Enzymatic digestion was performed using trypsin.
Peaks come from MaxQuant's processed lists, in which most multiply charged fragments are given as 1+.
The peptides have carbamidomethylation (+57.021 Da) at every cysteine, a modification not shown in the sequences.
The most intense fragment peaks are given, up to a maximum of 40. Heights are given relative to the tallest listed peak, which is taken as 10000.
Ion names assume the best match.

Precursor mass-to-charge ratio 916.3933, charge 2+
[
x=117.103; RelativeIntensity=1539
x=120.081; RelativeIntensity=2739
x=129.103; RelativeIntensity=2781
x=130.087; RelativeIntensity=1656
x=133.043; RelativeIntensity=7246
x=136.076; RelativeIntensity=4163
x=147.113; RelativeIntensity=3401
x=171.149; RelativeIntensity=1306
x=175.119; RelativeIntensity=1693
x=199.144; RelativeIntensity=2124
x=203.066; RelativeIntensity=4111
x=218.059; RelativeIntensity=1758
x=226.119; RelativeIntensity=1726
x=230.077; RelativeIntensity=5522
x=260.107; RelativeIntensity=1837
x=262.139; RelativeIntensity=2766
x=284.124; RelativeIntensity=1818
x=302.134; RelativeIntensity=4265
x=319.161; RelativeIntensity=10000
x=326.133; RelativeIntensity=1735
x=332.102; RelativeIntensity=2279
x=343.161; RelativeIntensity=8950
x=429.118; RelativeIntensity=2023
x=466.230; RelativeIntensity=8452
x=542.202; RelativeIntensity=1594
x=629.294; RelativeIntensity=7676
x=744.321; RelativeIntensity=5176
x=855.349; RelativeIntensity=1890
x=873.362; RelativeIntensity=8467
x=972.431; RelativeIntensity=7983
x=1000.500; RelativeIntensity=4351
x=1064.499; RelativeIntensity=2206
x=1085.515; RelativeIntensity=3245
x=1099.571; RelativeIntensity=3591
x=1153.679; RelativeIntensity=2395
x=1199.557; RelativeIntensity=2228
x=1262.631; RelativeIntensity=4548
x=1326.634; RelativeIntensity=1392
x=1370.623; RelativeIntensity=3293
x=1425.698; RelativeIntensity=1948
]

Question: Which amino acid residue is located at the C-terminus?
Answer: K = lysine.

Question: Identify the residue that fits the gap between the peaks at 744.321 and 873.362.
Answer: That is a gap of 129.041, so it matches glutamate (E) (residue mass 129.043).

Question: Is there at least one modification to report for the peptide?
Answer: No.

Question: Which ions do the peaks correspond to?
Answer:
120.081 imm F
129.103 y(1)-H2O
130.087 y(1)-NH3
133.043 imm C(cam)
136.076 imm Y
147.113 y(1)
203.066 b(2)
218.059 CG internal
260.107 VC internal
262.139 y(2)
284.124 b(3)-H2O
302.134 b(3)
319.161 y(3)
332.102 CGN internal
466.230 y(4)
629.294 y(5)
744.321 y(6)
855.349 y(7)-H2O
873.362 y(7)
972.431 y(8)
1085.515 y(9)
1199.557 y(10)
1370.623 y(12)

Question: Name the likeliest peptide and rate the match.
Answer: SDVCGNNLVEDYFGDK [99%]

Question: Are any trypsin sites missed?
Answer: There are none.

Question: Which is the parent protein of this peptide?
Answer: BSD domain-containing protein 1-A isoform X1 (LOC118277204, A0A9R0DFT4, Spodoptera frugiperda), residues 353 to 368 (not unique: other genes encoding it, 1).

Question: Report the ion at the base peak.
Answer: The peak at m/z 319.161 belongs to y(3), i.e. the last 3 residues (GDK), charge 1+.